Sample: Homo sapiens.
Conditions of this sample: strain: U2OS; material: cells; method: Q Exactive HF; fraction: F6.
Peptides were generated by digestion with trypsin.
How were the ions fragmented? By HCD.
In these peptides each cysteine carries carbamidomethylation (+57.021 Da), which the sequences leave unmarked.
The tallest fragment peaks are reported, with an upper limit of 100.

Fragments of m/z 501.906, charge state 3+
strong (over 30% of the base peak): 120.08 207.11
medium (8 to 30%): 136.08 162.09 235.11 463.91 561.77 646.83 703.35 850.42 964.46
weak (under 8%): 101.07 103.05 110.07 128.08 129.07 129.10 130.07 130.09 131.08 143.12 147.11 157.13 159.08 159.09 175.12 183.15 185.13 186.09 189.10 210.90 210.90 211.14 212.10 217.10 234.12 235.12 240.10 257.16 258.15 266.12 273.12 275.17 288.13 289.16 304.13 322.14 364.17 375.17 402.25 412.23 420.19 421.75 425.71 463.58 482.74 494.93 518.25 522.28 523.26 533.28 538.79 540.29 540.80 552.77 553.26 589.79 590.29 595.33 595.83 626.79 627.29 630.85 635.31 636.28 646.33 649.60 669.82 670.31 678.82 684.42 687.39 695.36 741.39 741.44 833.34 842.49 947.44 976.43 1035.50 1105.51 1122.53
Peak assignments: 147.11 y1 +K, 275.17 y2 +Q, 412.23 y3 +H, 540.29 y4 +Q, 703.35 y5 +Y, 850.42 y6 +F, 425.71 y6^2, 964.46 y7 +N, 482.74 y7^2, 1035.50 y8 +A, 518.25 y8^2, 1122.53 y9 +S, 561.77 y9^2, 635.31 y10^2 +F, 678.82 y11^2 +S, 235.11 b2 +FS, 129.10 y1-H2O, 130.09 y1-NH3, 257.16 y2-H2O, 258.15 y2-NH3, 522.28 y4-H2O, 523.26 y4-NH3, 947.44 y7-NH3, 1105.51 y9-NH3, 552.77 y9-H2O^2, 553.26 y9-NH3^2, 626.79 y10-NH3^2, 669.82 y11-H2O^2, 670.31 y11-NH3^2, 217.10 b2-H2O, 364.17 b3-H2O, 636.28 b6-H2O, 207.11 a2, 131.08 internal SA-CO, 159.08 internal SA, 186.09 internal AN, 266.12 internal QH, 273.12 internal SAN, 304.13 internal SFS-H2O, 322.14 internal SFS, 420.19 internal FSAN, 101.07 immonium Q, 110.07 immonium H, 120.08 immonium F, 136.08 immonium Y, 627.29 y10-NH3^2 iso1
Peptide: FSFSANFYQHQK
Match probability: 0.99
Species: Homo sapiens | Measured neutral mass: 1502.696 Da | Order not fixed by the main ion series: none